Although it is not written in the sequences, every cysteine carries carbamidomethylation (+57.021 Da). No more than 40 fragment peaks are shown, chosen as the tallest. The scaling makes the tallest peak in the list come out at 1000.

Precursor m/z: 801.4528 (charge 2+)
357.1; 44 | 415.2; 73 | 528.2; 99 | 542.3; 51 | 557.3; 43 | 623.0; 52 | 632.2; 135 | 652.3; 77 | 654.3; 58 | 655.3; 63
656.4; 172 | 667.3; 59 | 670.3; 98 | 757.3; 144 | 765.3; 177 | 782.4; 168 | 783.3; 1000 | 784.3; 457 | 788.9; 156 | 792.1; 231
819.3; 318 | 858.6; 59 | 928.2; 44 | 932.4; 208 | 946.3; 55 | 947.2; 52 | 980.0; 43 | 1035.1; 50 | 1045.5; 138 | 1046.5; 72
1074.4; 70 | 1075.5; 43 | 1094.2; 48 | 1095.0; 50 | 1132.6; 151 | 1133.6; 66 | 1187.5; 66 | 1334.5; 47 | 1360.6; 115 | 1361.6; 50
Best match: IQDLSLLYQLFSR[Label:13C(6)]
Probability: 99%
PTMs: a heavy SILAC label on R13
Calculated mass: 1600.8920 Da
Error: -0.6 ppm
Share of listed intensity explained: 74%
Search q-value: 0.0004
Source protein: Cullin-4B (CUL4B, Q13620)
Protein positions: 470-482
Taxon: Homo sapiens
Observed mass: 1600.891 Da
Order not fixed by the main ion series: I1-Q2, S12-R13
Annotation:
* 357.1 = b3
* 415.2 = y3
* 528.2 = y4
* 557.3 = b5
* 652.3 = b6-H2O
* 656.4 = y5
* 670.3 = b6
* 765.3 = b7-H2O
* 783.3 = b7
* 784.3 = b7 isotope
* 792.1 = prec-H2O++
* 819.3 = y6
* 932.4 = y7
* 946.3 = b8
* 1045.5 = y8
* 1074.4 = b9
* 1075.5 = b9 isotope
* 1132.6 = y9
* 1133.6 = y9 isotope
* 1187.5 = b10
* 1334.5 = b11
* 1360.6 = y11
* 1361.6 = y11 isotope

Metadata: Material from Homo sapiens was analysed. Recorded for this sample: strain: 293T; material: cell lysate; extract: streptavidin affinity purification. Digestion protease: trypsin. The data come from LTQ Orbitrap Velos. Fragments were measured at unit resolution, so match them within 0.5 m/z.